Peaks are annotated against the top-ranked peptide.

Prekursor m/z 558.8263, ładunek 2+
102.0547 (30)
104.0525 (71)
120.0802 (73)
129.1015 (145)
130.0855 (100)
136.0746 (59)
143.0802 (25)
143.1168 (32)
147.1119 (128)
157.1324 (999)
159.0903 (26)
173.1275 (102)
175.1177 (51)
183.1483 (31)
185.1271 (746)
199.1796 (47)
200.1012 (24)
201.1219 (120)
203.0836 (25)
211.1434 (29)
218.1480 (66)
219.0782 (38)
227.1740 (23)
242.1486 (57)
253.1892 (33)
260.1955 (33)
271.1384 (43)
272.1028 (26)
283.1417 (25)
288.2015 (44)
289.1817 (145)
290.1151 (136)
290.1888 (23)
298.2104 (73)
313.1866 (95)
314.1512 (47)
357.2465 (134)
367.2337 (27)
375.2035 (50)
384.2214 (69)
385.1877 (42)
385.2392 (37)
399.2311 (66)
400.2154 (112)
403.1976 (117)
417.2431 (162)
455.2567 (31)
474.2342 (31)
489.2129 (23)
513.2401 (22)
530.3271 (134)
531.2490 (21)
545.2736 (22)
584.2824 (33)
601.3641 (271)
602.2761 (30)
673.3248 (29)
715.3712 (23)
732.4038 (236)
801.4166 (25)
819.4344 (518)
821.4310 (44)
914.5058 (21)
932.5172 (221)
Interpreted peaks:
147.1119 → y1 +K
218.1480 → y2 +A
289.1817 → y3 +A
417.2431 → y4 +Q
530.3271 → y5 +I
601.3641 → y6 +A
732.4038 → y7 +M
819.4344 → y8 +S
932.5172 → y9 +L
185.1271 → b2 +AL
298.2104 → b3 +L
385.2392 → b4 +S
129.1015 → y1-H2O
130.0855 → y1-NH3
201.1219 → y2-NH3
399.2311 → y4-H2O
400.2154 → y4-NH3
715.3712 → y7-NH3
801.4166 → y8-H2O
914.5058 → y9-H2O
367.2337 → b4-H2O
157.1324 → a2
357.2465 → a4
143.0802 → int AA
199.1796 → int LL-CO
200.1012 → int QA
203.0836 → int MA
219.0782 → int SM
227.1740 → int LL
242.1486 → int IQ
271.1384 → int QAA
272.1028 → int SMA-H2O
290.1151 → int SMA
313.1866 → int AIQ
384.2214 → int AIQA
403.1976 → int LSMA
104.0525 → immonium M
Matches:
1. ALLSMAIQAAK (confident)
PTMs: none
Molecular formula: C49H89N13O14S
Precursor error: +0.7 ppm
Cleavages seen: 9 of 10
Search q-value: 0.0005
Order not fixed by the main ion series: A1-L2

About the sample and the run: Protease for the digest: trypsin. What were the spectra measured on? Q Exactive HF-X.